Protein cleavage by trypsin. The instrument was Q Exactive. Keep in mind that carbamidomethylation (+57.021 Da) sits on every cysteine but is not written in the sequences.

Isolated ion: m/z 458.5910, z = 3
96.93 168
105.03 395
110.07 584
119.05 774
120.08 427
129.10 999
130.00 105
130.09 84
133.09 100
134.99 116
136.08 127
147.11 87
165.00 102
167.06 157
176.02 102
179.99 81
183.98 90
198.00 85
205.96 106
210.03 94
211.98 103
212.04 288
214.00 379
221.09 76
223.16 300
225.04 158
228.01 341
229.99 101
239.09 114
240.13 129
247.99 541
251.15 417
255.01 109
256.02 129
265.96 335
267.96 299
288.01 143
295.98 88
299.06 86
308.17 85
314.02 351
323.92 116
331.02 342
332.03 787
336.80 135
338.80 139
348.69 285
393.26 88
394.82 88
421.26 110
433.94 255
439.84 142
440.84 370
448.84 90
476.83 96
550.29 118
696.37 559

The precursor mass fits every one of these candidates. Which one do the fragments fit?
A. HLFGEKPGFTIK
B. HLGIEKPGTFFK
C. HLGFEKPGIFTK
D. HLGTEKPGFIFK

HLGIEKPGTFFK, candidate B. Matched b and y ions by option: 2 for A, 7 for B, 3 for C and 3 for D.

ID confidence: 99%
Matched peaks: 147.11 -> y1, 696.37 -> y6, 348.69 -> y6(2+), 251.15 -> b2, 308.17 -> b3, 421.26 -> b4, 550.29 -> b5, 129.10 -> y1-H2O, 130.09 -> y1-NH3, 223.16 -> a2, 393.26 -> a4, 110.07 -> imm. H, 120.08 -> imm. F